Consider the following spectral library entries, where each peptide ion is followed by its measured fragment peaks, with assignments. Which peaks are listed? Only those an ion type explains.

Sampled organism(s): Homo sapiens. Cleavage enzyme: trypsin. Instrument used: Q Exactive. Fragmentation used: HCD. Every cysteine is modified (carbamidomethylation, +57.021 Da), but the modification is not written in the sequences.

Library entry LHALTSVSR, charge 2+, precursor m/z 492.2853
110.071 ... 22 immonium H
158.092 ... 3 y1-NH3
175.119 ... 11 y1
181.108 ... 3 int(HA-CO)
209.103 ... 10 int(HA)
223.155 ... 14 a2
245.124 ... 3 y2-NH3
251.150 ... 48 b2
304.176 ... 4 b3-H2O
322.187 ... 16 b3
343.209 ... 8 y3-H2O
426.737 ... 3 y8-H2O++
435.742 ... 31 y8++
448.250 ... 4 y4
549.298 ... 15 y5
644.375 ... 2 y6-H2O
662.381 ... 34 y6
715.408 ... 4 y7-H2O
716.395 ... 1 y7-NH3
733.418 ... 100 y7
870.477 ... 2 y8
Posterior probability: 0.99

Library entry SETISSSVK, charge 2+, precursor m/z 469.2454
102.055 ... 7 immonium E
129.102 ... 23 y1-H2O
130.086 ... 13 y1-NH3
147.112 ... 22 y1
187.144 ... 23 int(TI-CO)
189.087 ... 90 a2
199.071 ... 4 b2-H2O
215.139 ... 8 int(TI)
217.082 ... 60 b2
244.092 ... 6 int(SSS-H2O)
246.181 ... 9 y2
262.102 ... 3 int(SSS)
300.119 ... 16 b3-H2O
302.171 ... 3 y6-NH3++
318.129 ... 11 b3
333.212 ... 11 y3
352.202 ... 7 y7-H2O++
413.202 ... 4 b4-H2O
420.244 ... 17 y4
460.239 ... 6 precursor-H2O++
489.264 ... 4 y5-H2O
507.276 ... 87 y5
602.348 ... 3 y6-H2O
620.360 ... 34 y6
703.395 ... 6 y7-H2O
721.407 ... 100 y7
832.440 ... 7 y8-H2O
850.450 ... 4 y8
Posterior probability: 0.99

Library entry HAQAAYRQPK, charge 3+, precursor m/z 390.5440
110.071 ... 100 immonium H
129.102 ... 58 y1-H2O
130.086 ... 24 y1-NH3
136.076 ... 20 immonium Y
147.113 ... 24 y1
181.108 ... 7 a2
200.103 ... 6 int(AQ)
209.103 ... 15 b2
244.166 ... 4 y2
319.151 ... 5 b3-H2O
337.162 ... 8 b3
399.702 ... 9 b7++
408.198 ... 9 b4
463.733 ... 11 b8++
472.752 ... 5 y8-NH3++
516.781 ... 7 y9++
691.386 ... 5 y5
762.420 ... 6 y6
833.463 ... 9 y7
Posterior probability: 0.99

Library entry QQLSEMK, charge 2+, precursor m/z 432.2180
101.071 ... 17 a1
102.055 ... 8 immonium E
104.053 ... 30 immonium M
129.102 ... 93 y1-H2O
130.086 ... 67 y1-NH3
147.113 ... 96 y1
173.128 ... 21 int(LS-CO)
199.071 ... 12 int(SE-H2O)
201.123 ... 34 int(LS)
217.082 ... 17 int(SE)
239.114 ... 37 b2-H2O
240.098 ... 53 b2-NH3
260.142 ... 12 y2-H2O
278.153 ... 100 y2
312.155 ... 14 int(LSE-H2O)
330.166 ... 15 int(LSE)
352.197 ... 20 b3-H2O
389.185 ... 29 y3-H2O
407.195 ... 12 y3
423.212 ... 41 precursor-H2O++
439.230 ... 13 b4-H2O
494.227 ... 91 y4
568.271 ... 59 b5-H2O
607.311 ... 67 y5
699.311 ... 12 b6-H2O
718.340 ... 15 y6-NH3
Posterior probability: 0.99

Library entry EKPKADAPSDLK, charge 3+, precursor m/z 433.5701
102.055 ... 4 a1
129.102 ... 100 y1-H2O
130.086 ... 13 y1-NH3
147.113 ... 23 y1
240.134 ... 18 b2-H2O
242.186 ... 4 y2-H2O
258.108 ... 4 int(ADA)
260.197 ... 31 y2
280.158 ... 8 y5++
282.108 ... 4 int(PSD-H2O)
300.119 ... 14 int(PSD)
326.176 ... 4 b6-H2O++
412.219 ... 7 int(PKAD)
413.202 ... 3 int(PSDL)
462.255 ... 9 y4
472.758 ... 6 y9++
483.256 ... 10 int(PKADA)
521.282 ... 9 y10++
536.318 ... 3 b5-H2O
559.308 ... 25 y5
630.346 ... 10 y6
651.343 ... 3 b6-H2O
722.382 ... 10 b7-H2O
745.374 ... 5 y7
816.409 ... 13 y8
Posterior probability: 0.99